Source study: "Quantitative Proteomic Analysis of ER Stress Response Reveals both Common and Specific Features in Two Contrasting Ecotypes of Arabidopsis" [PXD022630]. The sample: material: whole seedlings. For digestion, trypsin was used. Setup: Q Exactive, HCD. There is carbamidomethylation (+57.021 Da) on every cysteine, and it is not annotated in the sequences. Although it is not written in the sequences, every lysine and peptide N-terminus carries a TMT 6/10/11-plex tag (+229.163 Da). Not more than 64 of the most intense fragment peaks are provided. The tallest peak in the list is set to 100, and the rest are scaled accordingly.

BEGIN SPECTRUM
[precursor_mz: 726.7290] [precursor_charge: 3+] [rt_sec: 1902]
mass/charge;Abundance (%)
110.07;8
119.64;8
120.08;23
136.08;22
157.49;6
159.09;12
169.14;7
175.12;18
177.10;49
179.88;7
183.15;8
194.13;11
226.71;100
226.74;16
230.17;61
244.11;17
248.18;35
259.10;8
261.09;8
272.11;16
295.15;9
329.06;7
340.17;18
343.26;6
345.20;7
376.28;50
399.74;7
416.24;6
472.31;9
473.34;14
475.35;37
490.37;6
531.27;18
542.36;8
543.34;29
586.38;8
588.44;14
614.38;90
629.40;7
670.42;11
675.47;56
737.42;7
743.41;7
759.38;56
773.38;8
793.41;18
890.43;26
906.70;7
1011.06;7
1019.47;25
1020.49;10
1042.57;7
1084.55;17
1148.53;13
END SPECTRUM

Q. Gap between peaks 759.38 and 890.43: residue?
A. Observed 131.05, residue mass 131.04, matched to methionine (M).

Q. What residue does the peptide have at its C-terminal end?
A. K, lysine.

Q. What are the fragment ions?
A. 376.28 is y1 +K, 475.35 is y2 +V, 588.44 is y3 +I, 675.47 is y4 +S, 416.24 is b2 +GE, 531.27 is b3 +D, 759.38 is b5 +ID, 890.43 is b6 +M, 1019.47 is b7 +E, 1148.53 is b8 +E, 230.17 is cleaved tag, 1020.49 is b7 isotope

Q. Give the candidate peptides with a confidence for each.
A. {"GEDIDMEEAGNISIVK": "99%"}